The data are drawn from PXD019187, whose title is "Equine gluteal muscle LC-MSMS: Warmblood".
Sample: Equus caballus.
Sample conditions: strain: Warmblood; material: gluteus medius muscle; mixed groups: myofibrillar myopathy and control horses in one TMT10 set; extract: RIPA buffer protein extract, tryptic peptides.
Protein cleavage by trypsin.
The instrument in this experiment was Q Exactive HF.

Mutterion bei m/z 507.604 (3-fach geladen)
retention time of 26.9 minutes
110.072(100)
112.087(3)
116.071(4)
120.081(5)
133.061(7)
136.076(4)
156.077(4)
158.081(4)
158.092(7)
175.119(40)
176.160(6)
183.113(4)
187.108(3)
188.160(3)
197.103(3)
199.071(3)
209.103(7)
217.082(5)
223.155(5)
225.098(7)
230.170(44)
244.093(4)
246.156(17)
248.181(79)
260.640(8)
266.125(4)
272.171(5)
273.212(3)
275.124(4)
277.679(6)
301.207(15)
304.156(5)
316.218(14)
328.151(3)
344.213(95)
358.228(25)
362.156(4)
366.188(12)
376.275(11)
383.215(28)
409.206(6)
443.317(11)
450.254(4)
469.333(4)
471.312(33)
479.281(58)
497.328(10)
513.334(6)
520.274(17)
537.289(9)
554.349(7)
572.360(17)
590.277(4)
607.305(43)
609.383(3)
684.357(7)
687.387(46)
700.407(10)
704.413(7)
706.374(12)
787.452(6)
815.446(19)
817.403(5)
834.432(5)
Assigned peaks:
immonium H 110.072
b5 687.387
intact tag 230.170
y5 607.305
y1 175.119
b3 471.312
y3 383.215
b2 358.228
b6 815.446
y4 520.274
y2 246.156
b4 572.360
b1 301.207
y3-NH3 366.188
y6 706.374
a3 443.317
y4^2 260.640
b4-H2O 554.349
HA internal 209.103
SH internal 225.098
y1-NH3 158.092
a6 787.452
y7-NH3^2 409.206
y5^2 304.156
TD internal 217.082
y7 834.432
y7-NH3 817.403
y5-NH3 590.277
DQ internal 244.093
HH internal 275.124
SHH internal 362.156
TD-H2O internal 199.071
SH-CO internal 197.103
immonium R-NH3 112.087
VS internal 187.108
a1 273.212
Call: [+229.1629]-AGLTDQVSHHAR (prob. 99%)
Mods: a TMT 6/10/11-plex tag on the N-terminus | Molecular formula: C61[13C]4H106N21[15N]O20 | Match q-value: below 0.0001 | Neutral mass: 1519.790 Da | Order not fixed by the main ion series: none